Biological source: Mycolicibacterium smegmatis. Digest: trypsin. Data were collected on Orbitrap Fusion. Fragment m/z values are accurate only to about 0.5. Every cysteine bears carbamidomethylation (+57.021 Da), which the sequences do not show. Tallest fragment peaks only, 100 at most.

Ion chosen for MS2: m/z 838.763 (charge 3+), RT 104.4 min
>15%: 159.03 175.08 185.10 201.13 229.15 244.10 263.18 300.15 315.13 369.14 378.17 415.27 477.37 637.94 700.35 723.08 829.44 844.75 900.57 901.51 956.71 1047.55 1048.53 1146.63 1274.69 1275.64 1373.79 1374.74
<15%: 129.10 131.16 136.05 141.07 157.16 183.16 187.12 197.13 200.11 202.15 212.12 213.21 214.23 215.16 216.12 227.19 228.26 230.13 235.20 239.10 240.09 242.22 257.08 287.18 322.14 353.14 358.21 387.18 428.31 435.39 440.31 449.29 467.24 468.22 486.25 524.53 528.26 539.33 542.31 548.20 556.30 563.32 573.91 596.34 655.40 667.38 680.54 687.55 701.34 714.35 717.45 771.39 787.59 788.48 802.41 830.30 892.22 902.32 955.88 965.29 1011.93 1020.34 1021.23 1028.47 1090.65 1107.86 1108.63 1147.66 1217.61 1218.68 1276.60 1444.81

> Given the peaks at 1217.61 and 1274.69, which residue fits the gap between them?
Peak-to-peak difference 57.08; matches glycine (G), residue mass 57.02.

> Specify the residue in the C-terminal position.
Arginine (R).

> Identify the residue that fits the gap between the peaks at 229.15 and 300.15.
Gap: 71.00 | Match: alanine (A) | Residue mass: 71.04

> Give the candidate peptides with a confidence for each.
DLASAQQINEAVGAVFAEHQIFR, very high, 99%

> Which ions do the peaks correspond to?
y1 at 175.08, y2 at 322.14, y3 at 435.39, y4 at 563.32, y5 at 700.35, y6 at 829.44, y6^2 at 415.27, y7 at 900.57, y8 at 1047.55, y8^2 at 524.53, y9 at 1146.63, y9^2 at 573.91, y10 at 1217.61, y11 at 1274.69, y11^2 at 637.94, y12 at 1373.79, y12^2 at 687.55, y13 at 1444.81, y13^2 at 723.08, y14^2 at 787.59, y15^2 at 844.75, y17^2 at 965.29, b2 at 229.15, b3 at 300.15, b4 at 387.18, b7 at 714.35, y1-H2O at 157.16, b4-H2O at 369.14, b5-H2O at 440.31, a2 at 201.13, y5 13C at 701.34, y6 13C at 830.30, y7 13C at 901.51, y8 13C at 1048.53, y9 13C at 1147.66, y10 13C at 1218.68, y11 13C at 1275.64, y12 13C at 1374.74

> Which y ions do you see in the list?
y1, y2, y3, y4, y5, y6, y7, y8, y9, y10, y11, y12, y13, y14, y15 and y17.

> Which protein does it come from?
Glucose-6-phosphate 1-dehydrogenase (zwf, A0QP90), residues 159 to 181.